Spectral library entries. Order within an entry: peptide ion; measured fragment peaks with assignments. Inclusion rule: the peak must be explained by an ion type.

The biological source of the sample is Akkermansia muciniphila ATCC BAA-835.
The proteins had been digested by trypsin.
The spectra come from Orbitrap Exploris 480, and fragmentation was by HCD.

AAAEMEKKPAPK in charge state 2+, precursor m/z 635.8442
(115.086 327) (a2)
(129.102 278) (y1-H2O)
(143.081 549) (b2)
(147.113 100) (y1)
(169.097 160) (PA internal)
(201.087 272) (AE internal)
(214.118 403) (b3)
(226.155 207) (y2-H2O)
(244.165 999) (y2)
(272.124 103) (AAE internal)
(315.165 117) (a4)
(315.204 79) (y3)
(332.127 81) (AEM internal)
(343.161 348) (b4)
(412.255 669) (y4)
(425.287 81) (KKPA internal)
(464.768 247) (y8(2+))
(474.200 106) (b5)
(520.284 198) (y9-H2O(2+))
(529.289 300) (y9(2+))
(540.350 342) (y5)
(555.803 130) (y10-H2O(2+))
(564.807 937) (y10(2+))
(600.326 424) (y11(2+))
(603.244 139) (b6)
(626.839 443) (p-H2O(2+))
(668.445 405) (y6)
(779.478 83) (y7-H2O)
(797.489 541) (y7)
(859.434 276) (b8)
(928.528 742) (y8)
(1009.512 177) (b10-H2O)
(1027.524 460) (b10)
(1057.571 334) (y9)
(1128.607 300) (y10)
Confidence: 99%

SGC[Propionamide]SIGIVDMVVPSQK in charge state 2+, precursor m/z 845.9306
(129.102 98) (y1-H2O)
(145.061 34) (b2)
(258.144 36) (y2-NH3)
(275.172 32) (y2)
(291.112 47) (a3)
(295.140 37) (PSQ-H2O internal)
(313.151 35) (PSQ internal)
(319.107 110) (b3)
(362.204 56) (y3)
(388.128 84) (b4-H2O)
(406.140 44) (b4)
(441.246 71) (y4-H2O)
(445.212 45) (VDMV internal)
(459.256 999) (y4)
(501.212 58) (b5-H2O)
(558.326 182) (y5)
(576.243 37) (b6)
(657.396 42) (y6)
(661.334 32) (a7)
(689.331 41) (b7)
(788.431 76) (y7)
(903.459 136) (y8)
(1002.529 221) (y9)
(1115.611 65) (y10)
(1172.635 338) (y11)
(1285.723 51) (y12)
(1372.753 47) (y13)
Confidence: 90%